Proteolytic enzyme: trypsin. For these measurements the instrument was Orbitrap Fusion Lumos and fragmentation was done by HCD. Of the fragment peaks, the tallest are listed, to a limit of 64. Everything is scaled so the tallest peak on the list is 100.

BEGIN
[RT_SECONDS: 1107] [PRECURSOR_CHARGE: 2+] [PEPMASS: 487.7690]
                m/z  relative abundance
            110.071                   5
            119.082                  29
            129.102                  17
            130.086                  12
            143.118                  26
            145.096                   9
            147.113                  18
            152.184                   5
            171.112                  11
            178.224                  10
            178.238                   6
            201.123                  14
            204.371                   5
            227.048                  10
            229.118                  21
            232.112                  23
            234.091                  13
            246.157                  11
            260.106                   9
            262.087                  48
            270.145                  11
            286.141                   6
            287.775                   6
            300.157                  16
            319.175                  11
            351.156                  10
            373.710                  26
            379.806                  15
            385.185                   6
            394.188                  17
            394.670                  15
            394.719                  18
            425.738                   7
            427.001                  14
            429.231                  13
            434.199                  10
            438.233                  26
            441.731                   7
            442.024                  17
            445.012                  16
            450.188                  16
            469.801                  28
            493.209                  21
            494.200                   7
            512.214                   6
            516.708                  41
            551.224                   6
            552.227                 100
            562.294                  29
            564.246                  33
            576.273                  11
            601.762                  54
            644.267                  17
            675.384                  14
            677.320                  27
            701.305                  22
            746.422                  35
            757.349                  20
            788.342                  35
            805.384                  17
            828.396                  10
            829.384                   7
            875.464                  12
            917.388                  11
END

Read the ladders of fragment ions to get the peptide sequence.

Precursor m/z 487.7690 at 2+ works out to 973.523 Da neutral mass.

The y series goes from the C-terminus, and its starting value is water plus a proton (19.018):
y(n) 319.175: +300.157 = a stretch that the mass alone does not identify
y(n) 434.199: +115.024 = D
y(n) 562.294: +128.095 = K
y(n) 675.384: +113.090 = L/I
y(n) 746.422: +71.038 = A
y(n) 875.464: +129.042 = E
From the last y ion to the whole peptide (MH+): 99.07 = V

b ladder, starting at 1.007 for a proton, read from the N-terminus:
b2 229.118: +228.111 = possibly D + L/I, or E + V, or M + P
b3 300.157: +71.039 = A

That gives VEALKD(300.157 Da); these steps do not settle the rest. L stands for leucine or isoleucine, which have the same mass.

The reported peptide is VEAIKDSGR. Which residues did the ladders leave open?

300.157 Da is SGR, whose residues add up to 300.155.
Total: 973.519 Da calculated, 973.523 Da from the precursor.

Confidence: near certain
Identified fragments:
319.175  y3 +SGR
434.199  y4 +D
562.294  y5 +K
675.384  y6 +I
746.422  y7 +A
373.710  y7++
875.464  y8 +E
438.233  y8++
229.118  b2 +VE
300.157  b3 +A
429.231  y8-H2O++
201.123  a2